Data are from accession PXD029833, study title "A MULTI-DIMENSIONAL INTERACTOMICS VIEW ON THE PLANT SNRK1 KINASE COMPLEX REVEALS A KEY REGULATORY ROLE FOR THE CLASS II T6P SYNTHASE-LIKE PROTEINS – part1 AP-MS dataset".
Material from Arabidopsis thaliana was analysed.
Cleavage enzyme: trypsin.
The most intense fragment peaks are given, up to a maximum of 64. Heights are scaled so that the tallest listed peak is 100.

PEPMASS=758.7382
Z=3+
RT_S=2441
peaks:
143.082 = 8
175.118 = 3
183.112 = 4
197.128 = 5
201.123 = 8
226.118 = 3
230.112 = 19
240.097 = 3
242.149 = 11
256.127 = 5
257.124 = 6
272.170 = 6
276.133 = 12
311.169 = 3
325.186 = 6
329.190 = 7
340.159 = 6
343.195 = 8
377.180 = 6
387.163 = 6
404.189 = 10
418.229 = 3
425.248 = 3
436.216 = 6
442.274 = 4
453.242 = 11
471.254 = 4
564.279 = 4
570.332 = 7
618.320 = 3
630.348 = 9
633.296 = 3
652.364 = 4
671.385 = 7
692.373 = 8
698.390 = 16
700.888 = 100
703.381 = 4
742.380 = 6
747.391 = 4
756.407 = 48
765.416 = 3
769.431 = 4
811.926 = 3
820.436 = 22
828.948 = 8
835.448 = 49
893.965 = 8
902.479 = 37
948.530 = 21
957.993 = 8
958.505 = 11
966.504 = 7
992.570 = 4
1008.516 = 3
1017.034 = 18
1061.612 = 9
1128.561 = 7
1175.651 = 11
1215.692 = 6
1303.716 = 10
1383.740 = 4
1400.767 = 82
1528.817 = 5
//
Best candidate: AAVTQFQQPGANLIHQQLGPR
Assignment confidence: secure, 99%
PTMs: none | Calculated mass: 2273.2029 Da | Precursor neutral mass: 2273.193 Da | Order not fixed by the main ion series: G10-A11
Fragment assignments: y1 +R = 175.12, y2 +P = 272.17, y3 +G = 329.19, y4 +L = 442.27, y5 +Q = 570.33, y6 +Q = 698.39, y7 +H = 835.45, y7²⁺ = 418.23, y8 +I = 948.53, y9 +L = 1061.61, y10 +N = 1175.65, y12 +GA = 1303.72, y12²⁺ = 652.36, y13 +P = 1400.77, y13²⁺ = 700.89, y14 +Q = 1528.82, y15²⁺ +Q = 828.95, y16²⁺ +F = 902.48, y17²⁺ +Q = 966.50, y18²⁺ +T = 1017.03, b2 +AA = 143.08, b3 +V = 242.15, b4 +T = 343.20, b5 +Q = 471.25, b6 +F = 618.32, y4-NH3 = 425.25, y13-NH3 = 1383.74, y13-NH3²⁺ = 692.37, y14-NH3²⁺ = 756.41, y15-NH3²⁺ = 820.44, y16-NH3²⁺ = 893.97, y17-NH3²⁺ = 957.99, y18-NH3²⁺ = 1008.52, b4-H2O = 325.19, b5-H2O = 453.24, int. VT-H2O = 183.11, int. VT = 201.12, int. QP = 226.12, int. TQ = 230.11, int. QQ = 257.12, int. QF = 276.13, int. PGAN = 340.16, int. TQF = 377.18, int. QFQ = 404.19